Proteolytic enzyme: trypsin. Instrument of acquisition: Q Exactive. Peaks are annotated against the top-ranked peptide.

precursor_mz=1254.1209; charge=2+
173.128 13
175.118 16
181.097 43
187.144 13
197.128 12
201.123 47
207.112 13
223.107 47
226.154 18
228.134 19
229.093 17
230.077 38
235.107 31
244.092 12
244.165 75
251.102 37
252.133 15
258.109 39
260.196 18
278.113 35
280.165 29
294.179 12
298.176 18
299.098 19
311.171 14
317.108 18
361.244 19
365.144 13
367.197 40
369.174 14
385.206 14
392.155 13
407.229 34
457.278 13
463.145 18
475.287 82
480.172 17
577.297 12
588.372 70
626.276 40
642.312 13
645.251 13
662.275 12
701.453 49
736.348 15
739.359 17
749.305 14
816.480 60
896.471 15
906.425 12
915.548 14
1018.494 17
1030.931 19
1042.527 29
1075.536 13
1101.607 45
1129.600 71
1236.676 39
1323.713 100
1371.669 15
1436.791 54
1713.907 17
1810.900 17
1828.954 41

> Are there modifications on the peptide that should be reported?
Negative.

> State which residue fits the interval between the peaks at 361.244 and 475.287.
It works out to 114.043, which fits asparagine (N) (residue mass 114.043).

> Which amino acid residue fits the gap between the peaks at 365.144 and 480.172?
With a residue mass of 115.027, aspartate (D) matches the gap of 115.028.

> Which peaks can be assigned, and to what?
260.20: y2; 361.24: y3; 475.29: y4; 588.37: y5; 701.45: y6; 816.48: y7; 915.55: y8; 1236.68: y11; 1323.71: y12; 1436.79: y13; 1713.91: y15; 251.10: b2; 365.14: b3; 480.17: b4; 457.28: y4-H2O; 463.15: b4-NH3; 662.28: b6-H2O; 223.11: a2; 299.10: NDS-H2O internal; 317.11: NDS internal; 392.16: NNY internal

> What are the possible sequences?
  SYNDSLNNYLSSSFVDILNTLK	secure, 99%

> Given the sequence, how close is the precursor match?
Theoretical m/z = 1254.1187, thus error = +1.8 ppm.